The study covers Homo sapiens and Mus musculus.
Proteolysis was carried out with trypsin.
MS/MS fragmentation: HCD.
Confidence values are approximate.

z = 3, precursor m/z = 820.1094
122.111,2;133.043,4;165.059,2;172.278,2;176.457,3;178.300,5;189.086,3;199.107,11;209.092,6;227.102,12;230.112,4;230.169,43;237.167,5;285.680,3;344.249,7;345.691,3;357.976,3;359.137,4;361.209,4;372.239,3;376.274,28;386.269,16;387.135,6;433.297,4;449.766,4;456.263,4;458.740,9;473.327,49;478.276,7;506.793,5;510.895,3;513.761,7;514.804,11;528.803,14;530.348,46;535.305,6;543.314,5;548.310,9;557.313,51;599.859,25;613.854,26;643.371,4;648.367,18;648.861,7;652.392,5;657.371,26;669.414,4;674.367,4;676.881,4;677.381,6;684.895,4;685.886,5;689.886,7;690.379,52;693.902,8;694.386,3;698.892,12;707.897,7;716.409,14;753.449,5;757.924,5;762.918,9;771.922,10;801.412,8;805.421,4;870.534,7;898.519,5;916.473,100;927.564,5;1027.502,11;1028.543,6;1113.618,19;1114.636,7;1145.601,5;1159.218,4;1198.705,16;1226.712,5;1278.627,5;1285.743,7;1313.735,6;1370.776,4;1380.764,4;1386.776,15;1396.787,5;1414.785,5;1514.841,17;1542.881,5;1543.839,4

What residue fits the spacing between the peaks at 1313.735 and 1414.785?
For a gap of 101.050, the match is threonine (T), with residue mass 101.048.

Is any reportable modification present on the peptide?
Yes, namely a TMT 6/10/11-plex tag on the N-terminus, carbamidomethylation on C16 and a TMT 6/10/11-plex tag on K19.

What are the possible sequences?
[+229.1629]-RPSVTQGTGLSTQPEC[+57.0215]GPK[+229.1629]
Posterior probability: 0.99
Close rivals: n/a

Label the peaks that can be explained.
y1 +K[+229.1629] at 376.274 | y2 +P at 473.327 | y2^2 at 237.167 | y3 +G at 530.348 | y4 +C[+57.0215] at 690.379 | y4^2 at 345.691 | y6 +PE at 916.473 | y6^2 at 458.740 | b1 +[+229.1629]-R at 386.269 | b3^2 +PS at 285.680 | b4 +V at 669.414 | b6 +TQ at 898.519 | b6^2 at 449.766 | b7^2 +G at 478.276 | b8^2 +T at 528.803 | b9 +G at 1113.618 | b9^2 at 557.313 | b10 +L at 1226.712 | b10^2 at 613.854 | b11 +S at 1313.735 | b11^2 at 657.371 | b12 +T at 1414.785 | b12^2 at 707.897 | b13^2 +Q at 771.922 | y5-18 at 801.412 | y7-17 at 1027.502 | y7-18^2 at 513.761 | b4-17 at 652.392 | b5-17 at 753.449 | b9-18^2 at 548.310 | b11-18^2 at 648.367 | b11-17^2 at 648.861 | b12-18^2 at 698.892 | b13-18^2 at 762.918 | a6 at 870.534 | a10 at 1198.705 | a11 at 1285.743 | int(ST) at 189.086 | int(PE-28) at 199.107 | int(PE-18) at 209.092 | int(PE) at 227.102 | int(TQ) at 230.112 | int(PEC[+57.0215]) at 387.135 | imm C(cam) at 133.043 | whole tag at 230.169

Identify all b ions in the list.
b1, b3, b4, b6, b7, b8, b9, b10, b11, b12 and b13.

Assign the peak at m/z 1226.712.
The ion b10 gives the peak at m/z 1226.712; it corresponds to the first 10 residues (RPSVTQGTGL), charge 1+.

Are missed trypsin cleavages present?
Count: 0.